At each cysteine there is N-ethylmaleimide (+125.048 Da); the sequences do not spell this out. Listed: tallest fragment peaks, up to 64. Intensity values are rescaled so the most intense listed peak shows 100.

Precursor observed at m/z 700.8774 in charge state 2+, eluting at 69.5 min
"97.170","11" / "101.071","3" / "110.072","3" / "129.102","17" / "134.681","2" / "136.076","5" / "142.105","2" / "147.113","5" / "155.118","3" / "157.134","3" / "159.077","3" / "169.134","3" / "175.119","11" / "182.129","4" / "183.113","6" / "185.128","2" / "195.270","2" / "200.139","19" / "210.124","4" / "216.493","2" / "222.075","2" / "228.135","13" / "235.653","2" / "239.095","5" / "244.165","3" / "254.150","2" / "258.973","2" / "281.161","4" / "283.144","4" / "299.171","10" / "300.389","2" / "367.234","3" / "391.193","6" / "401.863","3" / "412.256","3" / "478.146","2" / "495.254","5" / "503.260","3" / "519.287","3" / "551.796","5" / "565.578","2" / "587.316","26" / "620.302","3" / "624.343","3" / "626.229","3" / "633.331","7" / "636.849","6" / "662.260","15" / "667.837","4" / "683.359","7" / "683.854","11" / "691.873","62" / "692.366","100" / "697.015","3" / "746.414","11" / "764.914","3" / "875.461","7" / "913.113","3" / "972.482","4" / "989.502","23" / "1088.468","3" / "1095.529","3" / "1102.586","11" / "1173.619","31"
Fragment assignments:
175.119 y1
391.193 y3
519.287 y4
633.331 y5
746.414 y6
875.461 y7
989.502 y8
495.254 y8^2+
1102.586 y9
551.796 y9^2+
1173.619 y10
587.316 y10^2+
636.849 y11^2+
228.135 b2
299.171 b3
412.256 b4
972.482 y8-NH3
210.124 b2-H2O
281.161 b3-H2O
101.071 a1
200.139 a2
691.873 precursor-H2O^2+
692.366 precursor-NH3^2+
157.134 int. AL-CO
185.128 int. AL
Proposed peptide: QVALNELNKSER
How sure: 0.99
Alternative assignments: -
PTMs: none
Molecular formula: C58H101N19O21
Monoisotopic mass: 1399.7419 Da
Error: -1.2 ppm
Intensity explained: 70%
Bond coverage: 10 of 11
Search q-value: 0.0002
Neutral mass: 1399.740 Da

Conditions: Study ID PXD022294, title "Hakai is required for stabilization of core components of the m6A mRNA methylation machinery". The sample was obtained from Drosophila melanogaster. Experimental condition: strain: S2R+; material: cells; genotype: control knockdown (lacZ dsRNA). Enzyme: trypsin. Acquisition: HCD on Q Exactive Plus.